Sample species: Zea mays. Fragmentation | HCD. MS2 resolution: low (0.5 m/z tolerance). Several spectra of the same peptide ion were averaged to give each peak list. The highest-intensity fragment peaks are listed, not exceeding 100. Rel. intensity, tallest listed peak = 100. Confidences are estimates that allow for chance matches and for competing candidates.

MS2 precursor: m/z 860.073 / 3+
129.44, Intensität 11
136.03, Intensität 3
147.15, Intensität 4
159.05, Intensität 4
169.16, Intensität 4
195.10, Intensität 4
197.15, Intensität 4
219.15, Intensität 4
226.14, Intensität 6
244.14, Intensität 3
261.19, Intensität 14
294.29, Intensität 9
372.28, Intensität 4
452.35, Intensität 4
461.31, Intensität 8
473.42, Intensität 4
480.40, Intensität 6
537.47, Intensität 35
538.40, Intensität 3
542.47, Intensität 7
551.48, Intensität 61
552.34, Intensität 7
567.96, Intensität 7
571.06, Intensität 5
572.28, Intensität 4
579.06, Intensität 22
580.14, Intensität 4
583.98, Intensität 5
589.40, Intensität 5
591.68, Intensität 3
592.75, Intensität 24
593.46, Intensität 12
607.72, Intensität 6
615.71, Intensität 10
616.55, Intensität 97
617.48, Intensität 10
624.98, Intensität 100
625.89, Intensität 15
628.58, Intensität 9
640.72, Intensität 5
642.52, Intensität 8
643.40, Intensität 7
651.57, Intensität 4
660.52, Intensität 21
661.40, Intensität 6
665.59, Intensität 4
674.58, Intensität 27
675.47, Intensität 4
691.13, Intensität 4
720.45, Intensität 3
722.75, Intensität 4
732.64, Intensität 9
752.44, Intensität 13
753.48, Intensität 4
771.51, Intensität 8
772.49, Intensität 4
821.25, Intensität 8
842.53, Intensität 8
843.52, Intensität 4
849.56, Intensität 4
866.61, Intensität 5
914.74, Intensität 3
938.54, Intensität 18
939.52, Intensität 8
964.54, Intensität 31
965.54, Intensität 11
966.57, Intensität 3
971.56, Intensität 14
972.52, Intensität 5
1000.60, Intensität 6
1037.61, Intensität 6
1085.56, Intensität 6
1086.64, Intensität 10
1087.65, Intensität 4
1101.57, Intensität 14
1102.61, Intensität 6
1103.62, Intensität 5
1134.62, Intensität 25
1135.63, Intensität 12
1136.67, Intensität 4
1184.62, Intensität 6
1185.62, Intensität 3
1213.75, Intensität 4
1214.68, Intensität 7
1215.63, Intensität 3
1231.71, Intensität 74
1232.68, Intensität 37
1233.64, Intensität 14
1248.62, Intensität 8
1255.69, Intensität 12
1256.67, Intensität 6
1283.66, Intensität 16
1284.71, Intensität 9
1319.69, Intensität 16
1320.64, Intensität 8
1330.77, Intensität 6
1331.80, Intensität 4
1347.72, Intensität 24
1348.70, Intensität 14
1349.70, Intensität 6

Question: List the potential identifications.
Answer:
1. STDFLREDHM[+15.9949]VPPVWYQAENK	0.99

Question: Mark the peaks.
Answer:
147.15 y(1) +K
261.19 y(2) +N
461.31 y(4) +AE
589.40 y(5) +Q
752.44 y(6) +Y
938.54 y(7) +W
1037.61 y(8) +V
1134.62 y(9) +P
1231.71 y(10) +P
616.55 y(10)++
1330.77 y(11) +V
720.45 b(6)
849.56 b(7) +E
964.54 b(8) +D
1101.57 b(9) +H
551.48 b(9)++
1248.62 b(10) +M[+15.9949]
624.98 b(10)++
1347.72 b(11) +V
674.58 b(11)++
771.51 b(13)++ +PP
821.25 b(14)++ +V
372.28 y(3)-H2O
1214.68 y(10)-NH3
753.48 y(6) isotope
939.52 y(7) isotope
965.54 b(8) isotope
1102.61 b(9) isotope
1135.63 y(9) isotope
1215.63 y(10)-NH3 isotope
1232.68 y(10) isotope
1331.80 y(11) isotope
1348.70 b(11) isotope

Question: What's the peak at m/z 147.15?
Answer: m/z 147.15 is labelled y(1), which refers to the last residue (K), charge 1+.